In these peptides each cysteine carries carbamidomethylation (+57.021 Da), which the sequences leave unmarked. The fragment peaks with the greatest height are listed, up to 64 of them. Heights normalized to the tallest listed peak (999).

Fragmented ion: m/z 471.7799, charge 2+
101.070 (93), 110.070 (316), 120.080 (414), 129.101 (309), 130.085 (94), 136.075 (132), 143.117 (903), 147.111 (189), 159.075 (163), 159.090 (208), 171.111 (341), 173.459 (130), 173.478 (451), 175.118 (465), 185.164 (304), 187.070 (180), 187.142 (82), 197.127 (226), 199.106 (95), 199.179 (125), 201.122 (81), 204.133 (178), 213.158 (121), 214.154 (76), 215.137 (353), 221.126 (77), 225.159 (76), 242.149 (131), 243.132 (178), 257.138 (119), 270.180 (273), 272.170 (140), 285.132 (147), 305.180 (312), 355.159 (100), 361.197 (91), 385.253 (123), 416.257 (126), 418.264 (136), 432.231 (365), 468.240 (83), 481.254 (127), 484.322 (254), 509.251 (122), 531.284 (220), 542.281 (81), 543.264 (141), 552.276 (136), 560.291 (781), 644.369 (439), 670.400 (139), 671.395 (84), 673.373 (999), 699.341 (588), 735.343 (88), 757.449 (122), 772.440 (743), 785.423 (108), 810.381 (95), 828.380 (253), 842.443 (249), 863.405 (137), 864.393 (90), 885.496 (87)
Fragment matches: {"175.118": "y1 +R", "361.197": "y2 +W", "432.231": "y3 +A", "560.291": "y4 +Q", "673.373": "y5 +L", "772.440": "y6 +V", "171.111": "b2 +GI", "270.180": "b3 +V", "542.281": "y4-H2O", "543.264": "y4-NH3", "143.117": "a2", "101.070": "Q immonium", "159.090": "W immonium"}
Top hit: GIVLQAWR (0.99)
Modifications: none | Calculated mass: 941.5447 Da | Intensity explained: 38% | Backbone bonds with an ion: 6 of 7 | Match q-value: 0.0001 | From protein: Mucin-2 (H4Q32_018639, A0ABQ8LCS0) | Residues: 571-578 | Taxon: Labeo rohita | Measured neutral mass: 941.545 Da
Another precursor seems to contribute: VGDWVIPR, 2+, precursor 471.26. Ions: y2 272.170, y3 385.253, y4 484.322, y5 670.400, y6 785.423, y7 842.443

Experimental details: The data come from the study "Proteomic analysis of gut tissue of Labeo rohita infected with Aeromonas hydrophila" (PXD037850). Origin (species): Labeo rohita. The sample: material: intestine tissue; treatment: vehicle (PBS injection); time: 48 hours post infection. Cleaved with trypsin. Instrument = Orbitrap Fusion; fragmentation = HCD.